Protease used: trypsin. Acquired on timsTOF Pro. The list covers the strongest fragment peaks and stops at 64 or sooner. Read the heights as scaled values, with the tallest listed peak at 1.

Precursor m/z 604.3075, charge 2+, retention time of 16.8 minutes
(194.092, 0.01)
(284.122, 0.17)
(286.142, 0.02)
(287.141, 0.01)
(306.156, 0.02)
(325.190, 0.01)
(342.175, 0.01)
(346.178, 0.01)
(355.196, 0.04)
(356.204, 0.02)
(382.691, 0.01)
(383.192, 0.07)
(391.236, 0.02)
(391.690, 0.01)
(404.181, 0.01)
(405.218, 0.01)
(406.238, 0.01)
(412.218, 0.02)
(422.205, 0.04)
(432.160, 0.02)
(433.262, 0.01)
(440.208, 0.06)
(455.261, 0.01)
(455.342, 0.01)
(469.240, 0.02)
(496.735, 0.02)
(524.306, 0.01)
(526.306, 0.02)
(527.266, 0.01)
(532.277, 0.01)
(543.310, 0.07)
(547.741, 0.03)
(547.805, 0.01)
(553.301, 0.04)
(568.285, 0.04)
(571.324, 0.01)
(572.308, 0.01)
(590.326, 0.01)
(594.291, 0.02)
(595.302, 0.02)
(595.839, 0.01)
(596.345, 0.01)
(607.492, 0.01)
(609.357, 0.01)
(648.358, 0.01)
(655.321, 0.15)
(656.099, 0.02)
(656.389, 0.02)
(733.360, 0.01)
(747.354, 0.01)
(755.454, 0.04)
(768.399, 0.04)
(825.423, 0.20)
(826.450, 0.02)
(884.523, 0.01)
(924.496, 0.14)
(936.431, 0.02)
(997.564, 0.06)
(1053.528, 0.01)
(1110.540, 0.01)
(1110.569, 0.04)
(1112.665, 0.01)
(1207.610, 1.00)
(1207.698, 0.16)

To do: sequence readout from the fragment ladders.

With a charge of 2+, the precursor at m/z 604.3075 amounts to 1206.600 Da as a neutral molecule.

We read the y series from the C-terminus, starting from water plus a proton (19.018):
y2 306.156: +287.138 = a gap that fits M + R, or T + W (order open)
y3 405.218: +99.062 = V
y4 568.285: +163.067 = Y
y5 655.321: +87.036 = S
y6 768.399: +113.078 = L/I
y7 825.423: +57.024 = G
y8 924.496: +99.073 = V
y9 1053.528: +129.032 = E
y10 1110.569: +57.041 = G
From the end of the y ladder to the whole peptide (MH+): 97.04 = P

Beginning at a proton (1.007), read the b ions from the N-terminus:
b(n) 284.122: +283.115 = a gap that fits P + W (order open)
b(n) 383.192: +99.070 = V
b(n) 440.208: +57.016 = G
b(n) 553.301: +113.093 = L/I

The steps fix PGEVGLSYV(287.138 Da), where a mass stands for residues that they leave open. Any L could be I.

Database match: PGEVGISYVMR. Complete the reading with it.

287.138: MR, 287.142 by calculation
Peptide mass: 1206.607 Da (calculated).

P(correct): 0.99
Fragment ions: 306.156 (y2+), 405.218 (y3+), 568.285 (y4+), 655.321 (y5+), 768.399 (y6+), 825.423 (y7+), 924.496 (y8+), 1053.528 (y9+), 527.266 (y9++), 1110.569 (y10+), 284.122 (b3+), 383.192 (b4+), 440.208 (b5+), 553.301 (b6+), 422.205 (b5-H2O+), 355.196 (a4+), 412.218 (a5+), 595.302 (parent-H2O++), 1207.610 (parent+)